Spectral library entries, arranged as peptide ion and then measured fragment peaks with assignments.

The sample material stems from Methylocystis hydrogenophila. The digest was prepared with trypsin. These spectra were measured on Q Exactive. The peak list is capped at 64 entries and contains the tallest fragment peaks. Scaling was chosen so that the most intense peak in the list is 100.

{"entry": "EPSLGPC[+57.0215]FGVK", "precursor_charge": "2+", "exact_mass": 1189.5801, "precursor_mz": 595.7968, "masses": [84.045, 84.081, 86.097, 102.055, 110.072, 120.081, 127.087, 127.123, 129.066, 129.102, 130.086, 136.075, 147.113, 155.118, 157.097, 173.129, 181.097, 185.092, 199.108, 201.123, 209.092, 227.103, 240.134, 246.181, 258.090, 258.143, 268.129, 278.113, 296.124, 303.203, 315.112, 354.180, 363.203, 381.213, 382.692, 391.197, 409.208, 434.188, 438.233, 439.235, 450.271, 462.183, 466.229, 487.238, 519.200, 531.276, 533.254, 561.245, 590.273, 610.300, 618.268, 707.354, 764.376, 877.459, 964.491], "heights": [2.1, 2.8, 36.9, 2.5, 2.0, 4.7, 1.1, 1.8, 1.5, 5.4, 6.0, 3.1, 10.9, 7.1, 1.7, 36.0, 11.8, 2.1, 6.1, 7.3, 19.2, 1.8, 2.0, 2.4, 3.3, 3.0, 8.1, 3.7, 25.9, 7.4, 2.9, 8.3, 10.7, 22.0, 8.9, 3.7, 6.4, 1.0, 1.8, 3.9, 9.5, 3.8, 5.9, 1.0, 2.0, 4.9, 2.1, 2.9, 3.4, 5.1, 5.2, 38.7, 100.0, 9.7, 20.3], "annotation": ["E-H2O immonium", "K-NH3 immonium", "L/I immonium", "a1", "", "F immonium", "", "", "", "y1-H2O", "y1-NH3", "", "y1", "", "internal GV", "internal SL-CO", "", "internal PS", "a2", "internal SL", "b2-H2O", "b2", "internal SLG-H2O", "y2", "internal PC[+57.0215]", "internal SLG", "", "", "b3-H2O", "y3", "internal GPC[+57.0215]", "y6++", "", "", "y7++", "", "b4-H2O", "", "", "y8++", "y4", "internal GPC[+57.0215]F", "b5-H2O", "", "", "y10++", "", "", "", "y5", "", "y6", "y7", "y8", "y9"]}
Confidence: secure, 99%